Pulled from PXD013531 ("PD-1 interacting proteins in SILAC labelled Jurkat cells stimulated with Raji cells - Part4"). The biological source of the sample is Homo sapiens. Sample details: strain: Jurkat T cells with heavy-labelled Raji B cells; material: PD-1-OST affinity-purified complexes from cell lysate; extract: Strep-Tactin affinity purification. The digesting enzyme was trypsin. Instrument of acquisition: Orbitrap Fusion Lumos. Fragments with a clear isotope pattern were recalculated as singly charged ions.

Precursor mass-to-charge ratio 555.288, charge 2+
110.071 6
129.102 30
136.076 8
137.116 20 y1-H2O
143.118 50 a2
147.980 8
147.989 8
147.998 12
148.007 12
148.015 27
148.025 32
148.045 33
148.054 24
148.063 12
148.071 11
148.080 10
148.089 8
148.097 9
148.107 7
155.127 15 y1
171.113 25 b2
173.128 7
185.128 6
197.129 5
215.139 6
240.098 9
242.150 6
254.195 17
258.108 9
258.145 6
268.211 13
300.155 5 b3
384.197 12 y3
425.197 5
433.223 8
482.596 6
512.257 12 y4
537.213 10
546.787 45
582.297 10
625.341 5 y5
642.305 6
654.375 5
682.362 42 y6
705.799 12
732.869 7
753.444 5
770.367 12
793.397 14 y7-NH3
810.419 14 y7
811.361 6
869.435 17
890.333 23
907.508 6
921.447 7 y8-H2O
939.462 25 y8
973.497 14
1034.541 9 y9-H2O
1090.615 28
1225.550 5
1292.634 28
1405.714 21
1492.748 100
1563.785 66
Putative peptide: GLEQGIQDNK(+8) (0.99)
Molecular formula: C39[13C]6H76N12[15N]2O18 | Theoretical neutral mass: 1108.5604 Da | From protein: Alpha-mannosidase 2 (MAN2A1, Q16706) | Neutral mass: 1108.561 Da | Order not shown by the fragments: G1-L2, D8-N9